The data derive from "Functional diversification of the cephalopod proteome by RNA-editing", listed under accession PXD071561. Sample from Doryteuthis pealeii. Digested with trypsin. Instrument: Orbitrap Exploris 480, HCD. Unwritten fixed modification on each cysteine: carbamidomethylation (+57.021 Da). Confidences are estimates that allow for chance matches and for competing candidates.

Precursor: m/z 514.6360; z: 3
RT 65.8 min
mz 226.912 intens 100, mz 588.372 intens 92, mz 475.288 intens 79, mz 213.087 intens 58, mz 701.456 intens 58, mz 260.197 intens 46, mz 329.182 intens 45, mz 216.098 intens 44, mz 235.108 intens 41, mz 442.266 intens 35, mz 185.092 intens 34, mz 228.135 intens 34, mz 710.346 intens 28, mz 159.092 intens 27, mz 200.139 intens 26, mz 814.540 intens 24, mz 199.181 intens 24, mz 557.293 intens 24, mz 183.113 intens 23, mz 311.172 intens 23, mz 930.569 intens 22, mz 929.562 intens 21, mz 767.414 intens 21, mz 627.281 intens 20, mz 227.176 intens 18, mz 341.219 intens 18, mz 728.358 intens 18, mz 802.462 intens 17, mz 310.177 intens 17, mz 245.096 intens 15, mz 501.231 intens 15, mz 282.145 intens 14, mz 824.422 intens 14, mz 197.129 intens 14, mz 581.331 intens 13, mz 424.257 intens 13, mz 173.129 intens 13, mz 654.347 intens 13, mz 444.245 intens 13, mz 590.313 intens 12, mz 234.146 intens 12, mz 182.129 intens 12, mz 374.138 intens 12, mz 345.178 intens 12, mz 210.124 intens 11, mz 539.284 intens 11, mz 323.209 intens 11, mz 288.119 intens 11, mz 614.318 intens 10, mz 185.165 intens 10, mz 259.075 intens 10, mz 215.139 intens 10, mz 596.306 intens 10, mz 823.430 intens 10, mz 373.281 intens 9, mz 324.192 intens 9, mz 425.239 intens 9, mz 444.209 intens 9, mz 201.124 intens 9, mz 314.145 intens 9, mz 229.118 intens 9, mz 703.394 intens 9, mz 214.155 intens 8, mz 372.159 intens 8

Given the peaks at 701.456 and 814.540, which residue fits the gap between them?
Delta = 113.084; match: leucine or isoleucine (L/I) (residue mass 113.084).

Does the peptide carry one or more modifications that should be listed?
Nope.

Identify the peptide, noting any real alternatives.
QVLTDGNLLISQIK
Assignment confidence: very strong

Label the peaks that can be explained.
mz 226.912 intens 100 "?", mz 588.372 intens 92 "y5", mz 475.288 intens 79 "y4", mz 213.087 intens 58 "?", mz 701.456 intens 58 "y6", mz 260.197 intens 46 "y2", mz 329.182 intens 45 "internal-ISQ", mz 216.098 intens 44 "internal-SQ", mz 235.108 intens 41 "?", mz 442.266 intens 35 "b4", mz 185.092 intens 34 "?", mz 228.135 intens 34 "b2", mz 710.346 intens 28 "b7-H2O", mz 159.092 intens 27 "?", mz 200.139 intens 26 "a2", mz 814.540 intens 24 "y7", mz 199.181 intens 24 "internal-LL-CO", mz 557.293 intens 24 "b5", mz 183.113 intens 23 "internal-IS-H2O", mz 311.172 intens 23 "internal-ISQ-H2O", mz 930.569 intens 22 "?", mz 929.562 intens 21 "?", mz 767.414 intens 21 "?", mz 627.281 intens 20 "?", mz 227.176 intens 18 "internal-LL", mz 341.219 intens 18 "b3", mz 728.358 intens 18 "b7", mz 802.462 intens 17 "?", mz 310.177 intens 17 "?", mz 245.096 intens 15 "?", mz 501.231 intens 15 "?", mz 282.145 intens 14 "?", mz 824.422 intens 14 "b8-NH3", mz 197.129 intens 14 "internal-LT-H2O", mz 581.331 intens 13 "?", mz 424.257 intens 13 "b4-H2O", mz 173.129 intens 13 "internal-IS-CO", mz 654.347 intens 13 "?", mz 444.245 intens 13 "?", mz 590.313 intens 12 "?", mz 234.146 intens 12 "?", mz 182.129 intens 12 "?", mz 374.138 intens 12 "?", mz 345.178 intens 12 "?", mz 210.124 intens 11 "b2-H2O", mz 539.284 intens 11 "b5-H2O", mz 323.209 intens 11 "b3-H2O", mz 288.119 intens 11 "?", mz 614.318 intens 10 "b6", mz 185.165 intens 10 "?", mz 259.075 intens 10 "?", mz 215.139 intens 10 "internal-LT", mz 596.306 intens 10 "b6-H2O", mz 823.430 intens 10 "b8-H2O", mz 373.281 intens 9 "?", mz 324.192 intens 9 "b3-NH3", mz 425.239 intens 9 "b4-NH3", mz 444.209 intens 9 "?", mz 201.124 intens 9 "internal-IS", mz 314.145 intens 9 "?", mz 229.118 intens 9 "?", mz 703.394 intens 9 "?", mz 214.155 intens 8 "?", mz 372.159 intens 8 "?"